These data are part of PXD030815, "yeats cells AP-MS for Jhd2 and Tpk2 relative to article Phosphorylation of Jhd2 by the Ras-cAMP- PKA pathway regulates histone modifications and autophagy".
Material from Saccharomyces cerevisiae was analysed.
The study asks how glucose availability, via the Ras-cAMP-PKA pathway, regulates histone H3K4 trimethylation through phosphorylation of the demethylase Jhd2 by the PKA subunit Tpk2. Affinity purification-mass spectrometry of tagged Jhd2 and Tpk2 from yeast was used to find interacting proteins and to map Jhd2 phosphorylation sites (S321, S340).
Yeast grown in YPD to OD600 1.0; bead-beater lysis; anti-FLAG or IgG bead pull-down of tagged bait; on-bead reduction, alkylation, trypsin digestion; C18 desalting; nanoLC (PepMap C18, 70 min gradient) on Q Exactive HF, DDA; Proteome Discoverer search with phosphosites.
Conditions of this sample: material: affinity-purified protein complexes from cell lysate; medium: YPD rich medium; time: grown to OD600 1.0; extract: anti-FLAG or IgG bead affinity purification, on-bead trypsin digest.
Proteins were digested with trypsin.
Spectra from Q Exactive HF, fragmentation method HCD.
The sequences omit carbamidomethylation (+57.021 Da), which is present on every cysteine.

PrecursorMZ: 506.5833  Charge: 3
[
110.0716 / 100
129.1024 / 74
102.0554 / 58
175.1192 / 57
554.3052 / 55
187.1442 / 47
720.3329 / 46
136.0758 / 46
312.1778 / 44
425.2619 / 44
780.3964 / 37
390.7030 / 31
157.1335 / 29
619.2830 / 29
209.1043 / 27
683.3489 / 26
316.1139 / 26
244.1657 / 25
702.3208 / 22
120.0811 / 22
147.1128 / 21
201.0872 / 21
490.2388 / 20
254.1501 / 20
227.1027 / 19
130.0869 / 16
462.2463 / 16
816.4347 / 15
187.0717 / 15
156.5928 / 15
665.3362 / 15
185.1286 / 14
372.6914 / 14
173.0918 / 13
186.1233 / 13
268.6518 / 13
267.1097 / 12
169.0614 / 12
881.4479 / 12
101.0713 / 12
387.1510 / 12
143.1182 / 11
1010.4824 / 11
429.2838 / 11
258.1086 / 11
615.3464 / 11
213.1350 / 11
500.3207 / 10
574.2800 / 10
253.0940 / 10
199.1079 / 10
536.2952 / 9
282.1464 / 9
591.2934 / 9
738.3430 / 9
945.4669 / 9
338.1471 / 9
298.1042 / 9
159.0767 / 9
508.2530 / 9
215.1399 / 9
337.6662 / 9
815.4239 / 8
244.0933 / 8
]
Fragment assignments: 175.1192 = y1+ +R; 312.1778 = y2+ +H; 156.5928 = y2++; 425.2619 = y3+ +I; 213.1350 = y3++; 554.3052 = y4+ +E; 683.3489 = y5+ +E; 780.3964 = y6+ +P; 390.7030 = y6++; 881.4479 = y7+ +T; 1010.4824 = y8+ +E; 574.2800 = y9++ +H; 187.0717 = b2+ +EG; 508.2530 = b5+ +IAH; 738.3430 = b7+ +ET; 536.2952 = y4-H2O+; 268.6518 = y4-H2O++; 665.3362 = y5-H2O+; 169.0614 = b2-H2O+; 282.1464 = b3-H2O+; 490.2388 = b5-H2O+; 619.2830 = b6-H2O+; 720.3329 = b7-H2O+; 102.0554 = a1+; 159.0767 = a2+; 157.1335 = internal-IA-CO; 185.1286 = internal-IA; 199.1079 = internal-TP; 209.1043 = internal-AH; 227.1027 = internal-PE; 267.1097 = internal-HE; 338.1471 = internal-AHE; 110.0716 = Imm-H
Best candidate: EGIAHETPEEIHR (confidence 99%)
Modified residues: none
Formula: C64H100N20O23
Intensity explained: 60%
Backbone bonds with an ion: 10 of 12
Protein's organism: Saccharomyces cerevisiae
Order not shown by the fragments: E1-G2, I3-A4